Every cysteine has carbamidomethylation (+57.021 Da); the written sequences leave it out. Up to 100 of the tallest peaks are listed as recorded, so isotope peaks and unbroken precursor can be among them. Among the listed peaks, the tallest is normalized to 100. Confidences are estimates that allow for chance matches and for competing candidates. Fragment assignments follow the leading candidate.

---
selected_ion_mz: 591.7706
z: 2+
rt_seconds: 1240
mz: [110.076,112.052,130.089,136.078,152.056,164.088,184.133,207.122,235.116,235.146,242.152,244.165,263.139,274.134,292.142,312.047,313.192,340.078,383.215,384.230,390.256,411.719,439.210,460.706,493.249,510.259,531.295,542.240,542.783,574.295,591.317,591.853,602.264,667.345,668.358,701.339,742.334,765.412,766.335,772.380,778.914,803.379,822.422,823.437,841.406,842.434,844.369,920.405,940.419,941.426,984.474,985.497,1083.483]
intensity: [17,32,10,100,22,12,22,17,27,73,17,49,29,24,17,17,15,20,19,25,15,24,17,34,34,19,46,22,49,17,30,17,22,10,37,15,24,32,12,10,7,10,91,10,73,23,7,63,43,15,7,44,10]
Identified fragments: y2 +PK = 244.165; y6 = 766.335; y8 +GP = 920.405; y8(2+) = 460.706; y9 +Y = 1083.483; y9(2+) = 542.240; b2 +VY = 263.139; b6 = 701.339; b7 +A = 772.380; y3-H3PO4 = 313.192; y4-H3PO4 = 384.230; y5-H3PO4 = 531.295; y6-H3PO4 = 668.358; y7-H3PO4 = 765.412; y8-H3PO4 = 822.422; y8-H3PO4(2+) = 411.719; y9-H3PO4 = 985.497; y9-H3PO4(2+) = 493.249; b8-H3PO4 = 841.406; a2 = 235.146; precursor-H3PO4(2+) = 542.783; GPH internal = 292.142; GPHF internal = 439.210; imm Y = 136.078
Interpretation: VYGPHFAS(+79.97)PK
Conf.: 0.99
PTMs: phosphorylation on S8
Calculated mass: 1181.5271 Da
Mass error: -0.3 ppm
Explained intensity: 63%
Protein: Glutathione S-transferase F9 (GSTF9, O80852)
Residues: 5-14
Organism: Arabidopsis thaliana
Precursor neutral mass: 1181.527 Da

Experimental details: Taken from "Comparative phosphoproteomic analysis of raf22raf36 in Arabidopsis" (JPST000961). The origin of the sample is Arabidopsis thaliana. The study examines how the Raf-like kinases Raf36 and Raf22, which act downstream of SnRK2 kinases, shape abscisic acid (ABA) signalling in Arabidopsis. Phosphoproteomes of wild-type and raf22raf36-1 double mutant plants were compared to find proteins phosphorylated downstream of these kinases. The enzyme used for digestion was trypsin. The instrument in this experiment was TripleTOF 5600.